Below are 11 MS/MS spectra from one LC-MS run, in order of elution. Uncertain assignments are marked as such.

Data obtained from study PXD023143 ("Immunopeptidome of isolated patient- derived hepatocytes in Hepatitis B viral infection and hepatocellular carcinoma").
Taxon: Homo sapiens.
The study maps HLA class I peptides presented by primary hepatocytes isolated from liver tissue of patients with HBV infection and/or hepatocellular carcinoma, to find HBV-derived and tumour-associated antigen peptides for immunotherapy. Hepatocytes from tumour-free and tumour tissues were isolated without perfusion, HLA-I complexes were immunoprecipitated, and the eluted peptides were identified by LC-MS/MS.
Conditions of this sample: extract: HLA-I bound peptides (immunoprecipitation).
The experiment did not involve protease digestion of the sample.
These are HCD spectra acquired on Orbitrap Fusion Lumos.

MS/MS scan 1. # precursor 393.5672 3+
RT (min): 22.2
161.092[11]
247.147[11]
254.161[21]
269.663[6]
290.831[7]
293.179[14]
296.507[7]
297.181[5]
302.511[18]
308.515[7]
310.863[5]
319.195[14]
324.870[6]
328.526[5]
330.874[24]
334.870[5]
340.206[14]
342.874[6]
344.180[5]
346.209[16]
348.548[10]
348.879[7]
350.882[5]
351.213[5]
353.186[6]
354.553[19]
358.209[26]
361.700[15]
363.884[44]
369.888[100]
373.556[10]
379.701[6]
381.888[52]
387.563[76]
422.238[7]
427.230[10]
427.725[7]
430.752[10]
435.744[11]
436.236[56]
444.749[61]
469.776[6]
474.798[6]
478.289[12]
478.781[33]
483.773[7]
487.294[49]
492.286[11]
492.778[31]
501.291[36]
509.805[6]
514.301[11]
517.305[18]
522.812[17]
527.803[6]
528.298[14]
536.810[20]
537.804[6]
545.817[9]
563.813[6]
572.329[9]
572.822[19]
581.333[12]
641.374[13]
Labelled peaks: prec-H2O 3+ at 387.563, b7-NH3 2+ at 444.749, b8-NH3 2+ at 501.291, b9-NH3 2+ at 536.810, y9-NH3 2+ at 517.305, y6 at 641.374, y2 at 161.092, b4 2+ at 269.663, b8 2+ at 509.805, y9 3+ isotope at 351.213, y9 3+ at 350.882
Peptide call: QPRRPRNLAA - 60%; alternatively something else - 40%

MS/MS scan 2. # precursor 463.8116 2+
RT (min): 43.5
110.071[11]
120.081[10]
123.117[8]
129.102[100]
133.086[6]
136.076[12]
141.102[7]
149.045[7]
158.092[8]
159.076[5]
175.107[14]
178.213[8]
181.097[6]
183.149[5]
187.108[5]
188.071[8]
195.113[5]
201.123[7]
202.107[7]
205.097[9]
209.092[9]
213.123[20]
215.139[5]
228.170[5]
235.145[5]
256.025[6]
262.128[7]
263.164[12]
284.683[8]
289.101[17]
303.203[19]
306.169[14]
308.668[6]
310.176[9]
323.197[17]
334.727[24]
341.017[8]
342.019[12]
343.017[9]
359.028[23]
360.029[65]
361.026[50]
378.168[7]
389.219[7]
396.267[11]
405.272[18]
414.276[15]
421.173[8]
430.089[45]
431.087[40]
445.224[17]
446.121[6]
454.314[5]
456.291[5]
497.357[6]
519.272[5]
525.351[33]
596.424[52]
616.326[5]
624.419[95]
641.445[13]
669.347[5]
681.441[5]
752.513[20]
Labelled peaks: b6 at 624.419, a6 at 596.424, b5 at 525.351, b7 at 752.513, y3 at 303.203, b8 2+ at 405.272, y2 at 175.107, b8-H2O 2+ at 396.267, a5 at 497.357, b4 at 454.314
Peptide call: RLIAAVKGV - 90%
Protein: Sorting nexin-2 (SNX2, O60749)

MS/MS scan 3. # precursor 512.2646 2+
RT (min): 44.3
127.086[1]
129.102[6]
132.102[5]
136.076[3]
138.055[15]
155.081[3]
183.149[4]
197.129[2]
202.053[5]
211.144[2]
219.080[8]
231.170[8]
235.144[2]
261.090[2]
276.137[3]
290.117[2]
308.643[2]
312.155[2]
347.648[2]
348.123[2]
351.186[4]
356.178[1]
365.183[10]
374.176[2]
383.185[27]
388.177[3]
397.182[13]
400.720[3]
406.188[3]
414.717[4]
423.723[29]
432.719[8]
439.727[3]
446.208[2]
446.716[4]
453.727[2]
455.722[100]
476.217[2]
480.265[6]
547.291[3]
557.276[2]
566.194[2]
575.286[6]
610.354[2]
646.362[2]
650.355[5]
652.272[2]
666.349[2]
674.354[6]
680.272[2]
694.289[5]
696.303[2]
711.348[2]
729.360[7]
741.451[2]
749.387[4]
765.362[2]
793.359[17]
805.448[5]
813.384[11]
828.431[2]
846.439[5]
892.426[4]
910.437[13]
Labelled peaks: b8 at 793.359, b2 at 219.080, y2 at 231.170, b8-CH4SO at 729.360, prec-CH4SO 2+ at 480.265, y8 at 805.448, y1 at 132.102, b7 at 694.289, b9 at 892.426, b2-CH4SO at 155.081, b9-CH4SO at 828.431, b5 at 476.217, b3 at 290.117, a8 at 765.362
Peptide call: M[Oxidation]AAVSMSVVL - 80%; alternatively DTMKM[Oxidation]AVVL - 10%
Another sequence also explains some of the peaks.

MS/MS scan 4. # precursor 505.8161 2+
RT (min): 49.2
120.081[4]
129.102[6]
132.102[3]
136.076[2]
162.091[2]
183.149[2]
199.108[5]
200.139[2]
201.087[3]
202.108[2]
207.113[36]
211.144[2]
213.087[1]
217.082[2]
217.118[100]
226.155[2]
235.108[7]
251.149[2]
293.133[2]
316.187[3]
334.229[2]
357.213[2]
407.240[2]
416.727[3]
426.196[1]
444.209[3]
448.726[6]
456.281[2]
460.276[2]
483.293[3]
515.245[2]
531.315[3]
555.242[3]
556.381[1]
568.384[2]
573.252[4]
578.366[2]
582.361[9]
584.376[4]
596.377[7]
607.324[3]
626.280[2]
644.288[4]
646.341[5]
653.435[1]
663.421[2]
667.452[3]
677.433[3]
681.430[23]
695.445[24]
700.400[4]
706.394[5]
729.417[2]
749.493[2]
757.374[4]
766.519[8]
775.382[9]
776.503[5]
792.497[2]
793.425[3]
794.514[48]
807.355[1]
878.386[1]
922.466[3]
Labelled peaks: y2 at 217.118, b8 at 794.514, b7 at 695.445, internal PKGTVV at 582.361, a8 at 766.519, b6 at 596.377, y2-H2O at 199.108, b8-H2O at 776.503, y3 at 316.187, b7-H2O at 677.433, internal PKGTV at 483.293, a7 at 667.452, internal PK at 226.155, a2 at 183.149, b2 at 211.144, internal GTVV at 357.213, a6 at 568.384, b6-H2O at 578.366
Peptide call: IPKGTVVVPT - 90%
Protein: Cytochrome P450 2E1 (CYP2E1, P05181)
Probable second peptide in the scan: SFEDAKEAL [z=2] - y1 at 132.102, b2 at 235.108, y4 at 460.276, y5 at 531.315, y6 at 646.341, y7 at 775.382, b7 at 807.355, b8 at 878.386

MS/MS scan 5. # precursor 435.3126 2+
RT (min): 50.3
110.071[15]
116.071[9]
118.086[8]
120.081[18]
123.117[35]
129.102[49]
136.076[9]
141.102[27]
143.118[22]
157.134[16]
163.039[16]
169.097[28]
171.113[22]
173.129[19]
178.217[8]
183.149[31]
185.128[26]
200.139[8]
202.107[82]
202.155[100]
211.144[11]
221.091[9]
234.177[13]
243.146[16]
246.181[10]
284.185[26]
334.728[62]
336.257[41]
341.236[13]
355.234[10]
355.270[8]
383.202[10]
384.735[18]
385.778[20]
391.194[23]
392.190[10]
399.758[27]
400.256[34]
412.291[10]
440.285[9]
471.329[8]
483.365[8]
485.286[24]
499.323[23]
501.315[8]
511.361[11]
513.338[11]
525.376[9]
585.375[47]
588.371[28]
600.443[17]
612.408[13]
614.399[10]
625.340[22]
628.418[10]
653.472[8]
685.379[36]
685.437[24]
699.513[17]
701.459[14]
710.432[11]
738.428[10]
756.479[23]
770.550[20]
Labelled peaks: a2 at 143.118, b2 at 171.113, y7 at 770.550, y7 2+ at 385.778, y5 at 600.443, y6 at 699.513, b5 at 511.361, y2 at 246.181, y1 at 118.086, a5 at 483.365
Peptide call: VAVKILKV - 90%
Protein: RAF proto-oncogene serine/threonine-protein kinase (RAF1, P04049)

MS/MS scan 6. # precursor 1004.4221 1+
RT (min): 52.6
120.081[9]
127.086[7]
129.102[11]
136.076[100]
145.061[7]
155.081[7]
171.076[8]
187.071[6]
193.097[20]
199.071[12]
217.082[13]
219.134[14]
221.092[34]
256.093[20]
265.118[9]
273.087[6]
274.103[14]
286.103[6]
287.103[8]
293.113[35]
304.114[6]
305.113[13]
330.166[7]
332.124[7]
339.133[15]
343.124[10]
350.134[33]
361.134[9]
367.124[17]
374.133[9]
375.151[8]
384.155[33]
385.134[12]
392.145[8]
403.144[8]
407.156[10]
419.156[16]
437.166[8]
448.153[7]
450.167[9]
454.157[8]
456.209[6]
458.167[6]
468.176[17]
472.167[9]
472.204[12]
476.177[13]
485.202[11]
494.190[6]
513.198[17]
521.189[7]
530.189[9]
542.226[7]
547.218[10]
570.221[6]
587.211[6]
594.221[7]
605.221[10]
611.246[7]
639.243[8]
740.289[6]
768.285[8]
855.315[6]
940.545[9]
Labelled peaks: Imm-Y at 136.076, b2 at 221.092, internal GYE at 350.134, b3 at 384.155, internal EGS-H2O at 256.093, a2 at 193.097, b4 at 513.198, y2 at 219.134, internal EGS at 274.103, a4 at 485.202, internal GYEG at 407.156, internal GSES at 361.134, b7-H2O at 768.285, b6-H2O at 639.243, internal YEGS at 437.166, internal EGSE at 403.144, internal GYE-H2O at 332.124, a5 at 542.226, y3-H2O at 330.166, b5 at 570.221, internal SES-H2O at 286.103, internal SES at 304.114, b8-H2O at 855.315
Peptide call: YGYEGSESI - 99%
Protein: Cadherin-5 (CDH5, P33151)

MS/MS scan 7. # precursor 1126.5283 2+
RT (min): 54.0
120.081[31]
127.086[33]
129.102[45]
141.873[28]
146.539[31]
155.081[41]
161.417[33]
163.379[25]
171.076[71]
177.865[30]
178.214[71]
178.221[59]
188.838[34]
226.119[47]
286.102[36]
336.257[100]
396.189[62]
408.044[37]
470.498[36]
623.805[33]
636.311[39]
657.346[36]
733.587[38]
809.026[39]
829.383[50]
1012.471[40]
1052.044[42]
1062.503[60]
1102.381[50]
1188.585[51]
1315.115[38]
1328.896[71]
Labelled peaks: -
Peptide call: unassigned

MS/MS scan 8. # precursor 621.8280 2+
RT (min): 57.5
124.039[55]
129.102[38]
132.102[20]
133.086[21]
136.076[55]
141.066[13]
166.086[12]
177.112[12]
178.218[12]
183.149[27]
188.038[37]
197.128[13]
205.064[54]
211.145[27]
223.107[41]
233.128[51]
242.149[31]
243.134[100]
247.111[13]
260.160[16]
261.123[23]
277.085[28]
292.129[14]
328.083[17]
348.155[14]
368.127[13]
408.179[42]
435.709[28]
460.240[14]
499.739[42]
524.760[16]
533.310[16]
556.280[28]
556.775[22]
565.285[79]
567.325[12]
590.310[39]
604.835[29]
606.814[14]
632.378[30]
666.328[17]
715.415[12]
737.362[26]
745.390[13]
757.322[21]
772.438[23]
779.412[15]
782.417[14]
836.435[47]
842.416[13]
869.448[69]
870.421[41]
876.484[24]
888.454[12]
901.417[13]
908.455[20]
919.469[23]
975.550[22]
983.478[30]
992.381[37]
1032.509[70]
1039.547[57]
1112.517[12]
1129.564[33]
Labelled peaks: y2-NH3 at 243.134, y10 2+ at 565.285, y9 at 1032.509, y8 at 869.448, Imm-Y at 136.076, y10 at 1129.564, y2-H2O at 242.149, b10 2+ at 556.280, b8 2+ at 435.709, a2 at 183.149, b2 at 211.145, y10-NH3 2+ at 556.775, y1 at 132.102, y2 at 260.160, y7 at 782.417, internal PYS at 348.155, y5 at 567.325
Peptide call: IPYSSQGHLQI - 99%
Protein: Dynein axonemal assembly factor 9 (DNAAF9, Q5TEA3)

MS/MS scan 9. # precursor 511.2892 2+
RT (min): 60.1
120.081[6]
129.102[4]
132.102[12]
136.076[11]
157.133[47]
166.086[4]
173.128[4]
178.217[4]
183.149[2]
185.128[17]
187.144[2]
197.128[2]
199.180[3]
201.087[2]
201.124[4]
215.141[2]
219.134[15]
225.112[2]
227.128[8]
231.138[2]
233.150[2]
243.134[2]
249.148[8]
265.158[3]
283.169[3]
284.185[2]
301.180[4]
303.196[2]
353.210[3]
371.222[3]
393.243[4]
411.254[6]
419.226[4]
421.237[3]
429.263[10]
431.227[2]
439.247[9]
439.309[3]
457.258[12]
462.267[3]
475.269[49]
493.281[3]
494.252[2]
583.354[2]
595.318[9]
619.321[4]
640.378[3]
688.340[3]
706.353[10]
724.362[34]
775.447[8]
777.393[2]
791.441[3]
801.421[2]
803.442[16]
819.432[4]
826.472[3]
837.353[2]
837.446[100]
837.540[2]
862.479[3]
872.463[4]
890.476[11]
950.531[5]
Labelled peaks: y7 at 837.446, a2 at 157.133, y6 at 724.362, b2 at 185.128, b7 at 803.442, y2 at 219.134, y1 at 132.102, b8 at 890.476, Imm-Y at 136.076, y6-H2O at 706.353, y5 at 595.318, a7 at 775.447, y8 at 950.531, y7 2+ at 419.226, b8-H2O at 872.463, y7-H2O at 819.432, y2-H2O at 201.124, a8 at 862.479, b6 at 640.378, b5 at 583.354, internal LE at 243.134, internal LE-CO at 215.141
Peptide call: ALLERGYSL - 99%
Protein: Serine hydroxymethyltransferase, mitochondrial (SHMT2, P34897)

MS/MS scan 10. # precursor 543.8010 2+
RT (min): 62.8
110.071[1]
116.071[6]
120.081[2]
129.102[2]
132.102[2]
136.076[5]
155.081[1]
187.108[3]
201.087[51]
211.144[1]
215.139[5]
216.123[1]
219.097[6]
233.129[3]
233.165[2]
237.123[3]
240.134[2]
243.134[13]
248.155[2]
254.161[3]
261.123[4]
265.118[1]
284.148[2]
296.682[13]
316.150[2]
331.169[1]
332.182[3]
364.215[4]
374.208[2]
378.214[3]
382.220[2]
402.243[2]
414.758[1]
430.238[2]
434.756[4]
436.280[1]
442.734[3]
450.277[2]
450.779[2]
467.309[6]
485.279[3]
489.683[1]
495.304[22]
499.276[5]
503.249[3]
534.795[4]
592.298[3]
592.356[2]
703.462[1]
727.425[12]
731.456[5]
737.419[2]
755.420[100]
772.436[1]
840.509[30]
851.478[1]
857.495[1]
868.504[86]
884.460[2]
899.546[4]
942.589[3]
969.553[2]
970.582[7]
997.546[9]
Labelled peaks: b6 at 755.420, b7 at 868.504, y2-H2O at 201.087, a7 at 840.509, b4 at 495.304, internal LE at 243.134, b5 2+ at 296.682, a6 at 727.425, b8 at 997.546, y2 at 219.097, a4 at 467.309, b8 2+ at 499.276, internal LE-CO at 215.139, Imm-Y at 136.076, b7 2+ at 434.756, internal PY at 261.123, prec-H2O 2+ at 534.795, y5 at 592.298, internal PY-CO at 233.129, internal PYLE at 503.249, y3 at 332.182, b2 at 254.161, b6 2+ at 378.214, b3 at 382.220, internal LPY at 374.208, b5 at 592.356, b4 2+ at 248.155, a8 at 969.553, b7-NH3 at 851.478, internal LP at 211.144
Peptide call: RPQLPYLEA - 99%
Protein: Cytochrome P450 1A2 (CYP1A2, P05177)

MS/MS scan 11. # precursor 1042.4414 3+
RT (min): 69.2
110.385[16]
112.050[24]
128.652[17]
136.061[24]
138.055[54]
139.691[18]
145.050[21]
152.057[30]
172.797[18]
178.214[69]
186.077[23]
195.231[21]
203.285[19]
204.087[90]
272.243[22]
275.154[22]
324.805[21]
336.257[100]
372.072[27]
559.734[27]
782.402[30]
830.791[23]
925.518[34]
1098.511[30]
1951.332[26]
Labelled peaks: -
Peptide call: unknown